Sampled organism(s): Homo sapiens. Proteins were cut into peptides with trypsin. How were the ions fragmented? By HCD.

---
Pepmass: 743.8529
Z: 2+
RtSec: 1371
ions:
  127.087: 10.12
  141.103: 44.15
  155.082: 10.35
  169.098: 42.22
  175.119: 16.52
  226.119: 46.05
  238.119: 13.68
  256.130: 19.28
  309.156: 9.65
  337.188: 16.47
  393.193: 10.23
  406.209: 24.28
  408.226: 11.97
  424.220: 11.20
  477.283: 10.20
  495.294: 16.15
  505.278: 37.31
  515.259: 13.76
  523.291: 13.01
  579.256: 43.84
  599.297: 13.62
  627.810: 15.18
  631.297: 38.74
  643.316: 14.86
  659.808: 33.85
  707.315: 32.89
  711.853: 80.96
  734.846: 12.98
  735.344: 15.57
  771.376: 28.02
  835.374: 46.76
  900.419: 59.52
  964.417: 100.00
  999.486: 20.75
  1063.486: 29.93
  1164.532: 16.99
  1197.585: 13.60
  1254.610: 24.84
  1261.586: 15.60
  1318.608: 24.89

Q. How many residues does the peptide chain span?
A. Peptide length = 14 residues.

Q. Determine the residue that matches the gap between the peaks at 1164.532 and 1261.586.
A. The separation is 97.054, consistent with proline (P) at residue mass 97.053.

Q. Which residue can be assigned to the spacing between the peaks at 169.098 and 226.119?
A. Gap 57.021: glycine (G), residue mass 57.021.

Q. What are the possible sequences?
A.
* PAGPTVEQQGEM(+15.99)AR (confidence 99%)

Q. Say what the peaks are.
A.
175.119  y1
393.193  y3
579.256  y5
707.315  y6
835.374  y7
964.417  y8
1063.486  y9
1164.532  y10
1261.586  y11
631.297  y11(2+)
1318.608  y12
659.808  y12(2+)
169.098  b2
226.119  b3
424.220  b5
523.291  b6
515.259  y5-64
643.316  y6-64
771.376  y7-64
900.419  y8-64
999.486  y9-64
1197.585  y11-64
599.297  y11-64(2+)
1254.610  y12-64
627.810  y12-64(2+)
406.209  b5-18
505.278  b6-18
141.103  a2
495.294  a6
711.853  precursor-64(2+)
734.846  precursor-18(2+)
735.344  precursor-17(2+)
127.087  int GP-28
155.082  int GP
238.119  int GPT-18
256.130  int GPT